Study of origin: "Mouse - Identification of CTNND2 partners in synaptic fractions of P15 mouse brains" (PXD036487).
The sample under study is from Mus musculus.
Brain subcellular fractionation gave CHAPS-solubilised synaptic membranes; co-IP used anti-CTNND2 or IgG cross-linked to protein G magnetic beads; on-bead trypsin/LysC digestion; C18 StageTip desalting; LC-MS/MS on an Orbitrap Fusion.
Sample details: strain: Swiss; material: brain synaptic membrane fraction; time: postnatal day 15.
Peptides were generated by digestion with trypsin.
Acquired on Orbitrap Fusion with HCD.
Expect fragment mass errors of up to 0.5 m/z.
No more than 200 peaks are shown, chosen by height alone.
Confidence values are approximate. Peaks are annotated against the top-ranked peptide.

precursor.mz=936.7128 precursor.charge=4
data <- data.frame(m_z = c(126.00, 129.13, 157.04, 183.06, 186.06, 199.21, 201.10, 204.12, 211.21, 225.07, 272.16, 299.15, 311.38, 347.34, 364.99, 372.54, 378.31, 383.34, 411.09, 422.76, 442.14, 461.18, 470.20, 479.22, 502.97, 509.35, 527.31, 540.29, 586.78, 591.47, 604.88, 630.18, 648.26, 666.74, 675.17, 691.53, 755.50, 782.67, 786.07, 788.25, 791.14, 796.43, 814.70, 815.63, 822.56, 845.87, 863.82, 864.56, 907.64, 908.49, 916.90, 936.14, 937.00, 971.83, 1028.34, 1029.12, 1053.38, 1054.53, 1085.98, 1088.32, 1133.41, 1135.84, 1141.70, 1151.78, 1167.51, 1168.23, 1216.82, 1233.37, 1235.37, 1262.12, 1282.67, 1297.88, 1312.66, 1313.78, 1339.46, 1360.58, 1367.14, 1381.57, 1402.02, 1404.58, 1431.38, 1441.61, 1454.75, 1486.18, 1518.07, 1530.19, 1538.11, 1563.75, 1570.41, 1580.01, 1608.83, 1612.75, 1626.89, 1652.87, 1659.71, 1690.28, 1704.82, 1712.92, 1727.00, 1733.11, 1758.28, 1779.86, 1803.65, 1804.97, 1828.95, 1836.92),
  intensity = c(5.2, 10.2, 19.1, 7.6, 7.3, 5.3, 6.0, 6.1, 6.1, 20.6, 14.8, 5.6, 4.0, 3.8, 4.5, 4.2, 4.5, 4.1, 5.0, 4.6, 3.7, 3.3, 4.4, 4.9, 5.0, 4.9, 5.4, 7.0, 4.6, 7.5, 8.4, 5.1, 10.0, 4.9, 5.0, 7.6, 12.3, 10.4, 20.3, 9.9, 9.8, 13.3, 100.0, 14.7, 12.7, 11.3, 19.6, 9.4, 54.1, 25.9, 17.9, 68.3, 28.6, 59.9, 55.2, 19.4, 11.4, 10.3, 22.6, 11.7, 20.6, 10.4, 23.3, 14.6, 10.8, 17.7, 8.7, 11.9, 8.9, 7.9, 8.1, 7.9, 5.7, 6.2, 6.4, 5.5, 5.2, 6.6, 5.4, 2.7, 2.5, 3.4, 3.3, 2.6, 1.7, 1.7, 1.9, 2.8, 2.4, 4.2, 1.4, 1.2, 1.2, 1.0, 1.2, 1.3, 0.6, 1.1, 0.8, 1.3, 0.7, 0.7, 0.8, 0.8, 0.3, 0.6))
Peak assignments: 272.16 [y2 +PR], 201.10 [y3^2 +E], 604.88 [y11^2], 786.07 [y15^2], 814.70 [y16^2 +G], 1727.00 [y17 +V], 863.82 [y17^2], 907.64 [y18^2 +S], 971.83 [y19^2 +Q], 1028.34 [y20^2 +I], 1133.41 [y22^2 +PI], 1216.82 [y23^2 +S(ph)], 225.07 [b2 +SH], 1053.38 [b10], 527.31 [b10^2], 1312.66 [b12 +QM], 1360.58 [b26^2], 157.04 [y1-18], 383.34 [y3-18], 540.29 [y4-17], 1167.51 [y23-98^2], 1233.37 [y24-98^2], 1381.57 [b13-98], 691.53 [b13-98^2], 796.43 [b15-98^2], 1704.82 [b16-98], 916.90 [b17-98^2], 648.26 [y19^3 or y12^2], 822.56 [y7-18 or y24-98^3]
ID: SHPSLSTTNQQMS(ph)PIIQSVGSTSSSPALLGIREPR (high)
Molecular formula: C154H260N47O57PS | Explained intensity: 49% | Bond coverage: 14 of 34 | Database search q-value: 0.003 | Protein match: Plakophilin-4 (Pkp4, Q68FH0) | Species: Mus musculus | Observed mass: 3742.822 Da